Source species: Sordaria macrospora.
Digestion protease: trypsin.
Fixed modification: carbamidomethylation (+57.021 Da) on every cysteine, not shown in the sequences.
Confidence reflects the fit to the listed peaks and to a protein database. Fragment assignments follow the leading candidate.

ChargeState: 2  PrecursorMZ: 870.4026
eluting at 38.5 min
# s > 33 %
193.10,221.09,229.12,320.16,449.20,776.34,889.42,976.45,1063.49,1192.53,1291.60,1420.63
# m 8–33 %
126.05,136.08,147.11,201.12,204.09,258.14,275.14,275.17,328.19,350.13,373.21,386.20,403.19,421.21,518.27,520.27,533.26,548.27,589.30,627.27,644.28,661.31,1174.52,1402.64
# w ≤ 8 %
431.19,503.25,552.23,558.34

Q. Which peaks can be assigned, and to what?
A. 147.11 = y1 | 275.17 = y2 | 533.26 = y4 | 661.31 = y5 | 776.34 = y6 | 889.42 = y7 | 976.45 = y8 | 1063.49 = y9 | 1192.53 = y10 | 1291.60 = y11 | 1420.63 = y12 | 221.09 = b2 | 320.16 = b3 | 449.20 = b4 | 548.27 = b5 | 258.14 = y2-NH3 | 386.20 = y3-H2O | 644.28 = y5-NH3 | 1174.52 = y10-H2O | 431.19 = b4-H2O | 193.10 = a2 | 421.21 = a4 | 520.27 = a5 | 201.12 = int SL | 229.12 = int VE | 328.19 = int VEV | 136.08 = immonium Y

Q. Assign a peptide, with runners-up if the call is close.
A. GYVEVESSLDQEEQK
Probability correct: 0.99